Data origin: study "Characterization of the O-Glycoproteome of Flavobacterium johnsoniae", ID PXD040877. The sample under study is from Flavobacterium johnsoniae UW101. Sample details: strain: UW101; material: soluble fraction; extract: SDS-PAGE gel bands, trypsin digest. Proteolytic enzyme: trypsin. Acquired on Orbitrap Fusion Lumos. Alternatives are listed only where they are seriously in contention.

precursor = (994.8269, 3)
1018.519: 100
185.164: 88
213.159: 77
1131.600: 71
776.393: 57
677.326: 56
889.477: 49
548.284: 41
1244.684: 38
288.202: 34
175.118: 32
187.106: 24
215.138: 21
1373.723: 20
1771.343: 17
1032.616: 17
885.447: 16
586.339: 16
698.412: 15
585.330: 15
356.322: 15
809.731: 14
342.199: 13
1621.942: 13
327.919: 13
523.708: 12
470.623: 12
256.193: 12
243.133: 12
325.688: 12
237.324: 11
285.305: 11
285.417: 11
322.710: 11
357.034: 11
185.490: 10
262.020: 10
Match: IVVFM(ox)NKVDM(ox)VDDAELLELVEMEIR
Confidence: 90%
Modifications: oxidation on M5 and oxidation on M10
Molecular formula: C130H216N30O43S3
Theoretical neutral mass: 2981.4800 Da
Explained intensity: 71%
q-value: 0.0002
Species: Flavobacterium johnsoniae
Neutral mass: 2981.459 Da
Order taken from the database: I1-V2, V3-A14, M22-E23
Fragment ions: 175.118 [y_1]; 185.164 [a_2]; 213.159 [b_2]; 215.138 [int EL-CO]; 243.133 [int EL]; 288.202 [y_2]; 342.199 [int ELV]; 548.284 [y_4]; 677.326 [y_5]; 776.393 [y_6]; 889.477 [y_7]; 1018.519 [y_8]; 1131.600 [y_9]; 1244.684 [y_10]; 1373.723 [y_11]